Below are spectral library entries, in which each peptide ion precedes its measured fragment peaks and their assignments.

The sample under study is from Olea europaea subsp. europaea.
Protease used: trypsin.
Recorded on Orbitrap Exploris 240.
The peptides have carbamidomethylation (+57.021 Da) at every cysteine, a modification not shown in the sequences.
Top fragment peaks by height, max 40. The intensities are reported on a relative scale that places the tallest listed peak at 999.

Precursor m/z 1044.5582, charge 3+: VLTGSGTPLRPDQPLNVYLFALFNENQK
120.081	153	Imm-F
136.076	166	Imm-Y
185.165	674	a(2)
213.160	458	b(2)
258.143	106	y(2)-NH3
314.207	106	b(3)
325.187	212	int PLN
389.214	266	y(3)
424.260	107	?
518.257	162	y(4)
598.331	129	?
615.271	104	y(5)-NH3
632.300	415	y(5)
707.384	117	int PLRPDQ
717.872	120	?
767.408	191	?
779.368	634	y(6)
814.942	131	b(16)-H2O++
823.945	223	b(16)++
873.482	258	b(17)++
892.453	485	y(7)
905.465	110	?
917.517	102	?
946.482	111	?
963.491	569	y(8)
982.556	257	?
1031.568	153	?
1110.558	999	y(9)
1130.631	190	?
1194.649	215	b(12)
1223.644	471	y(10)
1258.671	143	y(21)++
1322.708	379	b(13)
1386.707	431	y(11)
1410.227	155	?
1460.255	150	y(26)++
1460.757	296	y(26)++ isotope
1533.820	145	?
1599.827	114	y(13)
1809.909	103	?
Chance of being right: 0.99

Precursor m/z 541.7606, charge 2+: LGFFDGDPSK
120.081	999	Imm-F
129.102	48	y(1)-H2O
130.086	30	y(1)-NH3
143.118	55	a(2)
147.113	71	y(1)
171.113	114	b(2)
177.102	67	int GF-CO
185.092	35	int PS
203.102	13	?
205.097	23	int GF
216.134	23	y(2)-H2O
234.144	84	y(2)
235.109	10	int FD-CO
263.103	26	int FD
267.149	110	int FF-CO
273.160	23	?
288.083	12	int DGD
295.142	29	int FF
313.187	61	y(3)-H2O
318.181	47	b(3)
331.197	656	y(3)
410.171	12	int FFD
435.151	50	int FDGD
437.253	13	?
446.224	29	y(4)
467.194	16	int GFFD
503.246	169	y(5)
582.214	12	?
618.144	14	?
618.272	274	y(6)
639.240	14	?
747.335	24	y(7)-H2O
765.340	335	y(7)
912.409	101	y(8)
951.417	10	y(9)-H2O
969.430	283	y(9)
Chance of being right: 0.99

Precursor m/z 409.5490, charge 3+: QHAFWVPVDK
120.081	324	Imm-F
129.103	264	y(1)-H2O
130.065	534	?
130.086	111	y(1)-NH3
136.076	84	?
147.113	374	y(1)
159.091	363	Imm-W
169.133	490	int VP-CO
171.113	160	?
175.119	124	?
187.085	116	?
197.128	110	int VP
217.136	133	?
221.105	82	?
229.634	443	y(4)++
233.164	81	?
248.114	150	b(2)-H2O
249.098	188	b(2)-NH3
262.139	923	y(2)
266.126	178	b(2)
312.154	321	int PVD
313.150	236	?
320.133	306	b(3)-NH3
337.161	176	b(3)
359.231	527	?
361.207	338	y(3)
439.210	136	?
458.260	999	y(4)
466.222	163	b(4)-H2O
467.207	173	b(4)-NH3
472.322	178	?
473.327	217	?
484.230	222	b(4)
609.310	81	?
619.394	152	?
620.393	464	?
642.316	121	a(5)
670.315	170	b(5)
721.422	87	?
725.093	87	?
Chance of being right: 0.99

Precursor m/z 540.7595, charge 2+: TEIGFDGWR
120.081	456	Imm-F
129.103	58	?
131.710	53	?
136.076	745	?
140.071	177	?
168.066	124	?
171.113	63	int IG
175.119	357	y(1)
185.093	134	?
203.102	847	a(2)
226.810	107	?
230.799	53	?
231.097	897	b(2)
263.100	77	int FD
286.149	79	?
367.202	144	?
404.225	417	?
415.733	130	?
418.218	532	y(3)
513.424	58	?
517.311	235	?
533.249	120	y(4)
556.871	63	?
680.315	140	y(5)
733.402	114	?
737.335	999	y(6)
801.451	86	?
802.469	104	?
803.461	77	?
850.420	807	y(7)
979.489	66	?
980.468	63	?
Chance of being right: 0.99

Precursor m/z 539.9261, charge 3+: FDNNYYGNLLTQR
120.081	552	Imm-F
129.102	71	?
136.076	999	Imm-Y
147.113	59	?
158.092	55	y(1)-NH3
169.061	65	?
172.072	66	int GN
175.119	321	y(1)
186.087	169	?
199.180	57	?
200.140	58	?
203.102	87	?
229.094	55	int NN
231.098	82	?
240.135	82	?
257.124	54	?
297.192	57	?
303.178	105	y(2)
325.188	81	?
404.225	668	y(3)
437.251	97	?
491.189	83	b(4)
499.297	56	y(4)-H2O
517.309	583	y(4)
552.276	58	?
609.234	75	?
623.316	150	?
630.397	123	y(5)
637.227	69	b(5)-NH3
654.247	147	b(5)
737.327	105	?
744.436	76	y(6)
784.436	114	y(7)-NH3
793.422	98	?
794.432	117	?
801.458	227	y(7)
802.449	67	?
850.415	106	?
922.465	66	?
923.464	98	?
Chance of being right: 0.99

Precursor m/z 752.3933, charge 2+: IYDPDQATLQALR
120.081	74	?
129.102	231	?
136.076	527	Imm-Y
161.092	120	?
175.120	202	y(1)
185.092	167	int DP-CO
189.087	110	?
213.087	242	int DP
226.803	67	?
229.094	70	?
244.093	76	int DQ
249.160	583	a(2)
277.155	154	b(2)
279.098	118	int YD
288.203	84	y(2)
328.114	96	int DPD
341.146	155	int PDQ
345.141	66	?
359.241	124	y(3)
392.182	129	b(3)
412.183	80	int PDQA
438.271	91	?
487.300	171	y(4)
548.296	94	y(10)-NH3++
553.300	71	?
556.806	216	y(10)++
557.307	228	y(10)++ isotope
600.384	178	y(5)
682.342	135	?
701.432	447	y(6)
772.469	480	y(7)
781.405	95	?
883.506	79	y(8)-NH3
900.525	415	y(8)
1009.514	174	?
1015.556	294	y(9)
1112.603	999	y(10)
1120.545	90	?
1137.561	77	?
1227.633	412	y(11)
Chance of being right: 0.99